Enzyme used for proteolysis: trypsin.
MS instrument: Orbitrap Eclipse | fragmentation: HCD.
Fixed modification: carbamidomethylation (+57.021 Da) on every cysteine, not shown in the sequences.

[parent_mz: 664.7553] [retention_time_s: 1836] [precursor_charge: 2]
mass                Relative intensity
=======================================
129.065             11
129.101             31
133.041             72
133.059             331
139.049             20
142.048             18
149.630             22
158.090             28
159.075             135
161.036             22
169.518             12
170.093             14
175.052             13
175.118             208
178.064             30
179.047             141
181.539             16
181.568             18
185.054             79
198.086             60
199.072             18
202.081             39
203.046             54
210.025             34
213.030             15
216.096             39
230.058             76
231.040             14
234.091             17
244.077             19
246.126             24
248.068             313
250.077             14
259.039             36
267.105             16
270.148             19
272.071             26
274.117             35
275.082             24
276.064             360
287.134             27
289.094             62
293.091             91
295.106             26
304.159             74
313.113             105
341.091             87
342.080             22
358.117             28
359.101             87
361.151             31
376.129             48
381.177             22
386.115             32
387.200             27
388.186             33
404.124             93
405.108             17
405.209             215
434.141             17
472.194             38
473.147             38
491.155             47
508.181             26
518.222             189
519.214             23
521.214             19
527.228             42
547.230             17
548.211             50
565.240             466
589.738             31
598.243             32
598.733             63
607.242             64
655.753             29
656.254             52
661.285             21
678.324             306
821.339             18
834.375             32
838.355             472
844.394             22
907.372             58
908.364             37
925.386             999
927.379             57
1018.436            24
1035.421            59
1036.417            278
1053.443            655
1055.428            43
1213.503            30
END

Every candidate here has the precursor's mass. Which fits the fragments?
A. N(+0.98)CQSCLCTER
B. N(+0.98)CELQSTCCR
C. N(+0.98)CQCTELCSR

Answer: A
Looking at matched b and y ions, we get 13 for A, 6 for B and 7 for C.

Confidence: firm, 99%
Annotated peaks: 158.090 -> y1-NH3, 175.118 -> y1, 198.086 -> internal QS-H2O, 216.096 -> internal QS, 248.068 -> a2, 259.039 -> b2-NH3, 276.064 -> b2, 287.134 -> y2-NH3, 289.094 -> internal CQ, 304.159 -> y2, 361.151 -> internal SCL, 376.129 -> a3, 386.115 -> b3-H2O, 387.200 -> y3-H2O, 388.186 -> y3-NH3, 404.124 -> b3, 405.209 -> y3, 473.147 -> b4-H2O, 491.155 -> b4, 518.222 -> y8-H2O++, 527.228 -> y8++, 547.230 -> y4-H2O, 548.211 -> y4-NH3, 565.240 -> y4, 598.733 -> y9-NH3++, 607.242 -> y9++, 655.753 -> parent-H2O++, 678.324 -> y5, 838.355 -> y6, 907.372 -> y7-H2O, 908.364 -> y7-NH3, 925.386 -> y7, 1036.417 -> y8-NH3, 1053.443 -> y8